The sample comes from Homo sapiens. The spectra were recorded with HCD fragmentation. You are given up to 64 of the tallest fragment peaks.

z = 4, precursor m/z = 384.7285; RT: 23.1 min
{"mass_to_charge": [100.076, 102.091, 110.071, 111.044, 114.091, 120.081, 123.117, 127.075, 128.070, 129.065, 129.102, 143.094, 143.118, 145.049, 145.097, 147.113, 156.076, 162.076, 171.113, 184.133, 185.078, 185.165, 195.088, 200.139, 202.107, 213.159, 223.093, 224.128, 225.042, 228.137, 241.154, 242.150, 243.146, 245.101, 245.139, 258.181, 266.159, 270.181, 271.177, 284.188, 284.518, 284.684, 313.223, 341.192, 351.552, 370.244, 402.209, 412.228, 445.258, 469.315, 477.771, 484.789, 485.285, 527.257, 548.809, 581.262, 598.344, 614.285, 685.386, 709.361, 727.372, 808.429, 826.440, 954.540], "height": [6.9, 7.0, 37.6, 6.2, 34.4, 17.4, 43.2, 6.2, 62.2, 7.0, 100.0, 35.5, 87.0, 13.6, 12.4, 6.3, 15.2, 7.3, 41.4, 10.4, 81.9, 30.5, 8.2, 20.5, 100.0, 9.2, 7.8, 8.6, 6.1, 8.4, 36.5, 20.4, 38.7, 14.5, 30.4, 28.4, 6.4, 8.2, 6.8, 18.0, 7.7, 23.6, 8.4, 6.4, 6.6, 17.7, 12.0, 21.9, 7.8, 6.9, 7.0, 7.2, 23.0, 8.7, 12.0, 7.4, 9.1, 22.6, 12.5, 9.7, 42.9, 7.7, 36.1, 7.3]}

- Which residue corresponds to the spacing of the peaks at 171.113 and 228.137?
  The match is glycine (G): gap 57.024, residue mass 57.021.

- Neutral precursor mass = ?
  M = (m/z − 1.00728) × 4 = 1534.885 Da.

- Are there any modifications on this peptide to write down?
  No reportable modification.

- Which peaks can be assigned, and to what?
  y1 (147.113); y3 (341.192); y4 (412.228); y5 (527.257); y6 (614.285); y7 (727.372); y8 (826.440); y9 (954.540); y9(2+) (477.771); y11(2+) (548.809); b2 (171.113); b3 (228.137); y1-H2O (129.102); y2-H2O (266.159); y7-H2O (709.361); y8-H2O (808.429); a2 (143.118); a3 (200.139); internal AGL (242.150); internal GLV (270.181); internal AAK (271.177); internal VAAK (370.244); imm H (110.071)

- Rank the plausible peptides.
  VAGLVAAKVLSDAGHK
Confidence in the match: 0.99

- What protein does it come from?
  L-amino-acid oxidase (IL4I1, Q96RQ9), residues 69 to 84.

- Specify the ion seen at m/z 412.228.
  Assignment for m/z 412.228: y4, i.e. the last 4 residues (AGHK), charge 1+.